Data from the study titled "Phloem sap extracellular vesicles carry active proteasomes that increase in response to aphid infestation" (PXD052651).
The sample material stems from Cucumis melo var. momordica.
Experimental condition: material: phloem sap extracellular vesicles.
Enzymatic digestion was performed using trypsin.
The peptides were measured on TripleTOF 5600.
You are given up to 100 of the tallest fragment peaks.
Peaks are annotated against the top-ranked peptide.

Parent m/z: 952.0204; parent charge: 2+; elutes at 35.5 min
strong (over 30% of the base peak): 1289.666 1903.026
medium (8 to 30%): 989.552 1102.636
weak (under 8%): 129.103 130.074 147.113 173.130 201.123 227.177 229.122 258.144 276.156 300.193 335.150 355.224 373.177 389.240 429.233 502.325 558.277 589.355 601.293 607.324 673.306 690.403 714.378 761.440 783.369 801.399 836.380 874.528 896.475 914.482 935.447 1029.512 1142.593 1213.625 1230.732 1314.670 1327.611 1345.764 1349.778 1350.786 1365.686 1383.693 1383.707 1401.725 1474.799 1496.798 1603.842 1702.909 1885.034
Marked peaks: 147.113: y1, 276.156: y2, 389.240: y3, 502.325: y4, 589.355: y5, 690.403: y6, 761.440: y7, 874.528: y8, 989.552: y9, 1102.636: y10, 1230.732: y11, 1345.764: y12, 1474.799: y13, 1603.842: y14, 1702.909: y15, 201.123: b2, 300.193: b3, 429.233: b4, 558.277: b5, 673.306: b6, 801.399: b7, 914.482: b8, 1029.512: b9, 1142.593: b10, 1213.625: b11, 607.324: b11++, 1314.670: b12, 129.103: y1-H2O, 258.144: y2-H2O, 896.475: b8-H2O, 1383.707: b13-H2O, 173.130: a2, 1903.026: precursor, 227.177: internal LI
Proposed peptide: SLVEEDKLDLATSLIEK
Reliability: 99%
Formula: C83H143N19O31 | Monoisotopic mass: 1902.0197 Da | Explained intensity: 78% | Bonds covered: 15 of 16 | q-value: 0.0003 | Precursor neutral mass: 1902.026 Da | Stretches of unproven order: S1-L2